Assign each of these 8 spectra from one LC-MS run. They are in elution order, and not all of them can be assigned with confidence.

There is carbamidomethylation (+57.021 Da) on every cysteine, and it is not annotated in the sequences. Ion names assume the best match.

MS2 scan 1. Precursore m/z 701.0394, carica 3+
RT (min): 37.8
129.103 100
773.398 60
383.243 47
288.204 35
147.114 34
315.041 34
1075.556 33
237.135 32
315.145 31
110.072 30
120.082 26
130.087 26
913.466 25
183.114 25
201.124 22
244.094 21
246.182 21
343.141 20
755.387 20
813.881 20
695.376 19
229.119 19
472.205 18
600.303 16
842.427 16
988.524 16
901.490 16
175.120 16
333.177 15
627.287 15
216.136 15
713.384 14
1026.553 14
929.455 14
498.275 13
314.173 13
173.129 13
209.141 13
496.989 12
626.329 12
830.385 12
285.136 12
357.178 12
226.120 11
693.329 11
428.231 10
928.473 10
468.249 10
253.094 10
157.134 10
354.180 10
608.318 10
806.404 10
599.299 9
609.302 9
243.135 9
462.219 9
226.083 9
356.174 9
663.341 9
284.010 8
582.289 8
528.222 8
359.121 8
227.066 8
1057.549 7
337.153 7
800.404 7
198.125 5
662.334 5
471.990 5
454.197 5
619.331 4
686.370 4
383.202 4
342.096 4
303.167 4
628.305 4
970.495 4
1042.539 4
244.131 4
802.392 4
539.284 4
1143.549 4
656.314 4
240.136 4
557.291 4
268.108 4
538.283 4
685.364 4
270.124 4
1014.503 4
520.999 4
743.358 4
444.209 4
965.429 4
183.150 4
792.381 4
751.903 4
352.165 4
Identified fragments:
- b8, 913.47
- a2, 201.12
- prec-NH3^3, 695.38
- b2, 229.12
- b4, 472.21
- b5, 600.30
- b7, 842.43
- y1, 175.12
- b6, 713.38
- b9, 1026.55
- int IEA, 314.17
- b3, 357.18
- b5-H2O, 582.29
- int DQD, 359.12
- y9-H2O, 1057.55
- b4-H2O, 454.20
- y12-NH3^2, 686.37
- int SSK, 303.17
- b10^2, 557.29
- y9^2, 538.28
- a4, 444.21
Peptide call: LDQDKIEALSSKVQ(+0.98)QLER
Probability: 0.50
Not ruled out: LDQDKIEALSSKVQQ(+0.98)LER 0.30; LDQDKIEALSSKVQQLER selected as M+1 0.05
Protein: TNF receptor-associated factor 2 (TRAF2, Q12933)
Protein positions: 309-326
Neutral mass: 2100.096 Da

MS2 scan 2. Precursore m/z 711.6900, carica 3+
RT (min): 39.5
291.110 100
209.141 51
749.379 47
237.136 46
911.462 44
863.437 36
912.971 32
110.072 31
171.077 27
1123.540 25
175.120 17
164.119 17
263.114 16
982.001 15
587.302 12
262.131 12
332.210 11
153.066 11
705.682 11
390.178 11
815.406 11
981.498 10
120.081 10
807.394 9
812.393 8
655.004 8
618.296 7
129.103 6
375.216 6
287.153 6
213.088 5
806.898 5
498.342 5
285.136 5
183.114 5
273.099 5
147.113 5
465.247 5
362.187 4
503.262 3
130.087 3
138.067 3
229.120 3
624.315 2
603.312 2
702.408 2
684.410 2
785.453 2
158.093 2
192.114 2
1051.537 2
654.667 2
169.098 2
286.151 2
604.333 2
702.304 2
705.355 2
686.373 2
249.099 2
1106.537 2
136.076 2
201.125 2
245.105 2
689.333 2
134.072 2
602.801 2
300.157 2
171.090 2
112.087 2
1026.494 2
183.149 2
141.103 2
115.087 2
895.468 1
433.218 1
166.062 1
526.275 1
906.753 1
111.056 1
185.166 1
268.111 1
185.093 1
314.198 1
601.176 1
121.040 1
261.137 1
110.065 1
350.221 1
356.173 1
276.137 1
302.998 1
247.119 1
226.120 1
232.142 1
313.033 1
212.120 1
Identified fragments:
- b2-H2O, 291.11
- int HV-CO, 209.14
- y13^2, 749.38
- int HV, 237.14
- y8, 911.46
- y15^2, 863.44
- y16^2, 912.97
- immonium H, 110.07
- y10, 1123.54
- y1, 175.12
- y17^2+i, 982.00
- prec-H2O^3, 705.68
- b3-H2O, 390.18
- y17^2, 981.50
- immonium F, 120.08
- y14^2+i, 807.39
- y7, 812.39
- b5-H2O, 618.30
- int AFR, 375.22
- int PD, 213.09
- y14^2, 806.90
- int VT-H2O, 183.11
- int HVID, 465.25
- b4-H2O, 503.26
- int ID, 229.12
- y5, 624.32
- y1-NH3, 158.09
- y17^3, 654.67
- y2-NH3, 286.15
- y12-NH3^2, 705.36
- int VT, 201.13
- b6-H2O, 689.33
- b10-H2O^2, 602.80
- int IDA, 300.16
- immonium R-NH3, 112.09
- y9, 1026.49
- y3-NH3, 433.22
- int PD-CO, 185.09
- b4^2, 261.14
- int HVI, 350.22
- y6^2, 356.17
- int FQ, 276.14
Peptide call: (+42.01)-EHVIDAFRPDVTSSSFQR
Probability: 0.90
Not ruled out: nothing close
Precursor error: +9.1 ppm
Protein: TNF receptor-associated factor 2 (TRAF2, Q12933)
Protein positions: 441-458
Neutral mass: 2132.048 Da

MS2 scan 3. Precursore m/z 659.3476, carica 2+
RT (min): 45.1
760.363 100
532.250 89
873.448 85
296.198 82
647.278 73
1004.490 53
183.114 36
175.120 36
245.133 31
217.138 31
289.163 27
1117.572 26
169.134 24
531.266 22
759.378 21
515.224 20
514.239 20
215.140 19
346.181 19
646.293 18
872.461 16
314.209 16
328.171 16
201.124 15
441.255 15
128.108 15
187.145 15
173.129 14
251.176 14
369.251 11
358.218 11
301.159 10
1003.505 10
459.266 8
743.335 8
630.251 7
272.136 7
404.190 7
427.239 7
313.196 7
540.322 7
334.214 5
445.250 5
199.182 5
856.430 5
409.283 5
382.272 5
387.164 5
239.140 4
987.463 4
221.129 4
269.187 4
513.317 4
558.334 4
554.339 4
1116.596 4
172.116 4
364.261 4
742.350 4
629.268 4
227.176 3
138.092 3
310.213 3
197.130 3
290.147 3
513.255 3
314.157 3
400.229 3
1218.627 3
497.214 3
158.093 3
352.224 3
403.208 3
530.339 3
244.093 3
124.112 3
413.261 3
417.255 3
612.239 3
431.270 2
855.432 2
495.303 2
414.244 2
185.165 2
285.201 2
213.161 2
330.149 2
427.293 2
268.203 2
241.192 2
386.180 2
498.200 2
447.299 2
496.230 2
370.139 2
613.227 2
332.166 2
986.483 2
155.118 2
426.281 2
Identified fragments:
- y6, 760.36
- y4, 532.25
- y7, 873.45
- b3-H2O, 296.20
- y5, 647.28
- y8, 1004.49
- b2-H2O, 183.11
- y1, 175.12
- int LM, 245.13
- int LM-CO, 217.14
- y2, 289.16
- y9, 1117.57
- y4-NH3, 515.22
- y4-H2O, 514.24
- int TL, 215.14
- int TLM, 346.18
- b3, 314.21
- int TLM-H2O, 328.17
- b2, 201.12
- int TL-CO, 187.15
- a2, 173.13
- int LML, 358.22
- int TLML, 459.27
- y6-NH3, 743.34
- y5-NH3, 630.25
- y2-NH3, 272.14
- y3, 404.19
- b4-H2O, 427.24
- b5-H2O, 540.32
- b4, 445.25
- int LL-CO, 199.18
- y3-NH3, 387.16
- y8-NH3, 987.46
- b5, 558.33
- y6-H2O, 742.35
- y5-H2O, 629.27
- int LL, 227.18
- int TL-H2O, 197.13
- y10, 1218.63
- y1-NH3, 158.09
- a5, 530.34
- int DQ, 244.09
- a4, 417.26
- y7-H2O, 855.43
- y3-H2O, 386.18
- y8-H2O, 986.48
Peptide call: VTLMLLDQN(+0.98)NR
Probability: 0.55
Not ruled out: VTLMLLDQNN(+0.98)R 0.40
Too few site-determining ions to place the modification firmly.
Protein: TNF receptor-associated factor 2 (TRAF2, Q12933)
Protein positions: 430-440
Neutral mass: 1316.681 Da

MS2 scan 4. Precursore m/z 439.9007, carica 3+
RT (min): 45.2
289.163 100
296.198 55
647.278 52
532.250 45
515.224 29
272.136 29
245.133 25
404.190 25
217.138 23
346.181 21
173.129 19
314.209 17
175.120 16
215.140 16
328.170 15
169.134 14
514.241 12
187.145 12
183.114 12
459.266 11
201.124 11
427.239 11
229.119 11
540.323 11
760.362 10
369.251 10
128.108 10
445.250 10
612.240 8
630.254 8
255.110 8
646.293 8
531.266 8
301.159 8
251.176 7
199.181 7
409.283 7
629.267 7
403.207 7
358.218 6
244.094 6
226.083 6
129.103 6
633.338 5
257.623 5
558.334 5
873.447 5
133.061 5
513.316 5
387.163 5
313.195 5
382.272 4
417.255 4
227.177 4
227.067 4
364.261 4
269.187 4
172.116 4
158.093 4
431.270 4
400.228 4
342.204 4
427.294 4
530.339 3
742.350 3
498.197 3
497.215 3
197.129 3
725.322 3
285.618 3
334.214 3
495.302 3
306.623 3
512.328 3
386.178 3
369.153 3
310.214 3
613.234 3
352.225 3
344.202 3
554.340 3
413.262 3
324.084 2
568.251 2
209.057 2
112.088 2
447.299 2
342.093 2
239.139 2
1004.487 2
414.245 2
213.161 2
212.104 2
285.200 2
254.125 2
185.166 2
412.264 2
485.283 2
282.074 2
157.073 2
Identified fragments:
- y2, 289.16
- b3-H2O, 296.20
- y5, 647.28
- y4, 532.25
- y4-NH3, 515.22
- y2-NH3, 272.14
- int LM, 245.13
- y3, 404.19
- int LM-CO, 217.14
- int TLM, 346.18
- a2, 173.13
- b3, 314.21
- y1, 175.12
- int TL, 215.14
- int TLM-H2O, 328.17
- y4-H2O, 514.24
- int TL-CO, 187.15
- b2-H2O, 183.11
- int TLML, 459.27
- b2, 201.12
- b4-H2O, 427.24
- int LD, 229.12
- b5-H2O, 540.32
- y6, 760.36
- b4, 445.25
- y5-NH3, 630.25
- int LL-CO, 199.18
- y5-H2O, 629.27
- int LML, 358.22
- int DQ, 244.09
- b5, 558.33
- y7, 873.45
- y3-NH3, 387.16
- a4, 417.26
- int LL, 227.18
- y1-NH3, 158.09
- int LLD, 342.20
- a5, 530.34
- y6-H2O, 742.35
- int TL-H2O, 197.13
- y3-H2O, 386.18
- immonium R-NH3, 112.09
- y8, 1004.49
Peptide call: VTLMLLDQN(+0.98)NR
Probability: 0.98
Not ruled out: nothing close
Precursor error: +3.4 ppm
Protein: TNF receptor-associated factor 2 (TRAF2, Q12933)
Protein positions: 430-440
Neutral mass: 1316.680 Da

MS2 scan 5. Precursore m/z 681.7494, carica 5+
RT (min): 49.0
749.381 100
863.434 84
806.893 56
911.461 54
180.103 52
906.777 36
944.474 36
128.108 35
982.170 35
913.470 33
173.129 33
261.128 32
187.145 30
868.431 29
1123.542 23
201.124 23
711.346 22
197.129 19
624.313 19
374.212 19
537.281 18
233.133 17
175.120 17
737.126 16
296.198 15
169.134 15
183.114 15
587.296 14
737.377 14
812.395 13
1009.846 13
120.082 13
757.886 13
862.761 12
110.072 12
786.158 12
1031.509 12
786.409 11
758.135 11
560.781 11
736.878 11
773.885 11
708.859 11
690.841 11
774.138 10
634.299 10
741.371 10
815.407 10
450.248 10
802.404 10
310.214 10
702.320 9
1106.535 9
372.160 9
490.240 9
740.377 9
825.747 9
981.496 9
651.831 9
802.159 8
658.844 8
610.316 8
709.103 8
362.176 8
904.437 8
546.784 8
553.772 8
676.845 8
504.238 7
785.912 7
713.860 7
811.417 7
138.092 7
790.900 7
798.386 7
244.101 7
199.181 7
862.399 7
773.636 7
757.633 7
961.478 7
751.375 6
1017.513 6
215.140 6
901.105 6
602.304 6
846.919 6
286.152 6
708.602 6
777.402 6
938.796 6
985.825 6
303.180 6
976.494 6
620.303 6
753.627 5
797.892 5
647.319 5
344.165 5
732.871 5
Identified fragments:
- y13^2, 749.38
- y15^2, 863.43
- y14^2, 806.89
- y8, 911.46
- y23^3, 906.78
- y24^3, 944.47
- y25^3, 982.17
- b8-NH3, 913.47
- a2, 173.13
- int LM(+15.99), 261.13
- int TL-CO, 187.15
- y22^3, 868.43
- y10, 1123.54
- b2, 201.12
- y6, 711.35
- int TL-H2O, 197.13
- y5, 624.31
- int LM(+15.99)L, 374.21
- y4, 537.28
- int LM(+15.99)-CO, 233.13
- y1, 175.12
- b3-H2O, 296.20
- b2-H2O, 183.11
- y7, 812.40
- immonium F, 120.08
- immonium H, 110.07
- y3, 450.25
- int DAFR, 490.24
- y13-H2O^2, 740.38
- y21^3, 825.75
- y17^2, 981.50
- int TLM(+15.99), 362.18
- y12^2, 713.86
- b13^2, 790.90
- y14-NH3^2, 798.39
- int TL, 215.14
- y2-NH3, 286.15
- b26^3, 985.83
- y2, 303.18
- y14-H2O^2, 797.89
- int TLM(+15.99)-H2O, 344.17
Peptide call: VTLM(+15.99)LLDQNNREHVIDAFRPDVTSSSFQR
Probability: 0.99
Not ruled out: nothing close
Precursor error: +4.8 ppm
Protein: TNF receptor-associated factor 2 (TRAF2, Q12933)
Protein positions: 430-458
Neutral mass: 3403.711 Da

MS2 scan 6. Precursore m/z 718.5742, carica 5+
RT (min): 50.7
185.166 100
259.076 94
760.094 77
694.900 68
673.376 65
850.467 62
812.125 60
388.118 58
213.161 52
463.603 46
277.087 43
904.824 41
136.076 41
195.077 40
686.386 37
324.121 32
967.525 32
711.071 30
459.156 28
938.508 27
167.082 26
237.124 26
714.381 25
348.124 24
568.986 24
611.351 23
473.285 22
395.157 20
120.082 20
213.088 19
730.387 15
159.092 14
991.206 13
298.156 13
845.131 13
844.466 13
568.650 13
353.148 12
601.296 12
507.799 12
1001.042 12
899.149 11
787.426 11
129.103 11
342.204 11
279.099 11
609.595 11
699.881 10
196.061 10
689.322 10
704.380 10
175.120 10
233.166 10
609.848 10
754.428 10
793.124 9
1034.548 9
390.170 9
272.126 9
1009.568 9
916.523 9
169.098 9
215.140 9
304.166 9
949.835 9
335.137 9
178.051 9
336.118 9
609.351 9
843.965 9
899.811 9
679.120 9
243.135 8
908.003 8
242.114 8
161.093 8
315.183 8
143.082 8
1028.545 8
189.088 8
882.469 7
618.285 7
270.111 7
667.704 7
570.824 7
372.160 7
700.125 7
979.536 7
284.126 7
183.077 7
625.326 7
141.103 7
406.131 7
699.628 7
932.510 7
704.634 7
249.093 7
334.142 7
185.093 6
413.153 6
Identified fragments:
- a2, 185.17
- int EM(+15.99)-H2O, 259.08
- y19^3, 760.09
- y12^2, 694.90
- y17^3, 673.38
- y22^3, 850.47
- y21^3, 812.13
- int EM(+15.99)E-H2O, 388.12
- b2, 213.16
- y12^3, 463.60
- int EM(+15.99), 277.09
- y23^3, 904.82
- immonium Y, 136.08
- y12-NH3^2, 686.39
- y25^3, 967.53
- y18^3, 711.07
- y24^3, 938.51
- int M(+15.99)EA, 348.12
- y15^3+i, 568.99
- y16^3, 611.35
- y5, 473.29
- immonium F, 120.08
- y7, 730.39
- immonium W, 159.09
- y26^3, 991.21
- y15-NH3^2+i, 844.47
- y15^3, 568.65
- y9^2, 507.80
- y17-NH3^2, 1001.04
- y14-NH3^2, 787.43
- b3, 342.20
- int YD, 279.10
- b6, 689.32
- y1, 175.12
- y20^3, 793.12
- int LEM(+15.99), 390.17
- int DGV, 272.13
- y17^2, 1009.57
- y16^2, 916.52
- int LE-CO, 215.14
- int GVF, 304.17
- int YDG, 336.12
- y15-NH3^2, 843.97
- int LE, 243.14
- y16-NH3^2, 908.00
- int ST-CO, 161.09
- int WK, 315.18
- int ST, 189.09
- b5, 618.29
- int LEM(+15.99)-H2O, 372.16
- b6-CH4SO, 625.33
- int EM(+15.99)E, 406.13
- int EM(+15.99)-CO, 249.09
- int DFA, 334.14
Peptide call: VLEM(+15.99)EASTYDGVFIWKISDFARKRQEAVAGR
Probability: 0.99
Not ruled out: nothing close
Precursor error: +4.2 ppm
Protein: TNF receptor-associated factor 2 (TRAF2, Q12933)
Protein positions: 342-372
Neutral mass: 3587.835 Da

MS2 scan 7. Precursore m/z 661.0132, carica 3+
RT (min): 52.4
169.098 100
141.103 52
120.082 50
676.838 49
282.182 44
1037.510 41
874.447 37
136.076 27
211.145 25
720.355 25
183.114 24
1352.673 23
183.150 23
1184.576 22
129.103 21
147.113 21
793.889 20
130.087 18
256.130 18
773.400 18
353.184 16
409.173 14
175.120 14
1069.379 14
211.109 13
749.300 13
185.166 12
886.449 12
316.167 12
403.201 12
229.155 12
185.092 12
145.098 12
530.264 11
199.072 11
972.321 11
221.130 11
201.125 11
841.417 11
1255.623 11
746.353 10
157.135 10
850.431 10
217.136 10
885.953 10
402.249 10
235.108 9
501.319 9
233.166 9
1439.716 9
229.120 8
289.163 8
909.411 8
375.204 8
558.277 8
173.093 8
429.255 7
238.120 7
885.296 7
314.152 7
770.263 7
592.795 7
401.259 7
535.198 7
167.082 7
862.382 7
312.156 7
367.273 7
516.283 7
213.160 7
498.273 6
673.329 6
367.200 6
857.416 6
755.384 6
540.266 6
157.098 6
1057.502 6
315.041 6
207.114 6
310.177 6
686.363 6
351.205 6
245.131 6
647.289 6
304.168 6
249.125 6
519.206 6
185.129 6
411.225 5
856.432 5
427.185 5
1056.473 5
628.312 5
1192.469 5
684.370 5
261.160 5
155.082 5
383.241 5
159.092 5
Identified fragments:
- int PA, 169.10
- int PA-CO, 141.10
- immonium F, 120.08
- y11^2, 676.84
- b3, 282.18
- y8, 1037.51
- y7, 874.45
- immonium Y, 136.08
- b2, 211.15
- y12^2, 720.36
- y11, 1352.67
- a2, 183.15
- y9, 1184.58
- y1-H2O, 129.10
- y1, 147.11
- y13^2, 793.89
- y1-NH3, 130.09
- int SPA, 256.13
- y6, 773.40
- y15^2+i, 886.45
- int PAF, 316.17
- int FSPA, 403.20
- int SP, 185.09
- y4, 530.26
- y10, 1255.62
- int AI-CO, 157.14
- y14^2, 850.43
- y15^2, 885.95
- int FS, 235.11
- int IF-CO, 233.17
- int PAIF, 429.26
- int SPA-H2O, 238.12
- y9^2, 592.80
- int SP-H2O, 167.08
- int PAIFS, 516.28
- y3, 367.20
- y7-NH3, 857.42
- y6-H2O, 755.38
- int SP-CO, 157.10
- int FS-CO, 207.11
- y2, 310.18
- y5, 686.36
- int AI, 185.13
- y7-H2O, 856.43
- y10^2, 628.31
- int IF, 261.16
Peptide call: IPAIFSPAFYTSRYGYK
Probability: 0.99
Not ruled out: nothing close
Precursor error: +1.6 ppm
Protein: TNF receptor-associated factor 2 (TRAF2, Q12933)
Protein positions: 373-389
Neutral mass: 1980.018 Da

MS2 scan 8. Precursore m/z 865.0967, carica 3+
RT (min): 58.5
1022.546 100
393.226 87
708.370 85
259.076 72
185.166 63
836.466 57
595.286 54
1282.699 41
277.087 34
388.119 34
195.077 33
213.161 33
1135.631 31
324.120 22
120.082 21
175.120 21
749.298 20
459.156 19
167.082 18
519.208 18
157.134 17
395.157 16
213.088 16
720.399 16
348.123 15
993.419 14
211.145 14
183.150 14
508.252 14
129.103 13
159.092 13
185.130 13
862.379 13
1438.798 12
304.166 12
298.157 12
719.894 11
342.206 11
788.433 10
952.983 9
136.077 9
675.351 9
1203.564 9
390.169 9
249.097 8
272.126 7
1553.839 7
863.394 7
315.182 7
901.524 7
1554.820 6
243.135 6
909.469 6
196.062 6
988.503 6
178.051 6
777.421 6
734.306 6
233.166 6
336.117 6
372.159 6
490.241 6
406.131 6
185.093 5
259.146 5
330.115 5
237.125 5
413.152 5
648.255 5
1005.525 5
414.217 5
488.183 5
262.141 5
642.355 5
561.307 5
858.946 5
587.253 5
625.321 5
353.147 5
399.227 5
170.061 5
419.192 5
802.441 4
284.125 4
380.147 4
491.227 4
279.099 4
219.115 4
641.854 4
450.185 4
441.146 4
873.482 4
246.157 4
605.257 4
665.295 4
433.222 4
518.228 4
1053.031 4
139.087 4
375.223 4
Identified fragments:
- y8, 1022.55
- y3, 393.23
- y6, 708.37
- int EM(+15.99)-H2O, 259.08
- a2, 185.17
- y7, 836.47
- y5, 595.29
- y10, 1282.70
- int EM(+15.99), 277.09
- int EM(+15.99)E-H2O, 388.12
- b2, 213.16
- y9, 1135.63
- immonium F, 120.08
- y1, 175.12
- y12^2+i, 720.40
- int M(+15.99)EA, 348.12
- y4, 508.25
- immonium W, 159.09
- y12, 1438.80
- int GVF, 304.17
- y12^2, 719.89
- b3, 342.21
- y16^2, 952.98
- immonium Y, 136.08
- int LEM(+15.99), 390.17
- int DGV, 272.13
- int WK, 315.18
- int LE, 243.14
- y15^2, 909.47
- y17^2, 988.50
- int LEM(+15.99)-H2O, 372.16
- y4-H2O, 490.24
- int EM(+15.99)E, 406.13
- int M(+15.99)EA-H2O, 330.12
- y8-NH3, 1005.53
- y10^2+i, 642.36
- y14^2, 858.95
- b6-CH4SO, 625.32
- int DGVF, 419.19
- int TYD, 380.15
- y4-NH3, 491.23
- int YD, 279.10
- int FA, 219.12
- y10^2, 641.85
- y2, 246.16
- y18^2, 1053.03
Peptide call: VLEM(+15.99)EASTYDGVFIWKISDFAR
Probability: 0.99
Not ruled out: nothing close
Precursor error: +4.3 ppm
Protein: TNF receptor-associated factor 2 (TRAF2, Q12933)
Protein positions: 342-363
Neutral mass: 2592.268 Da

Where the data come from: Sample origin: Homo sapiens. Proteins were subjected to digestion with trypsin. MS/MS fragmentation: HCD.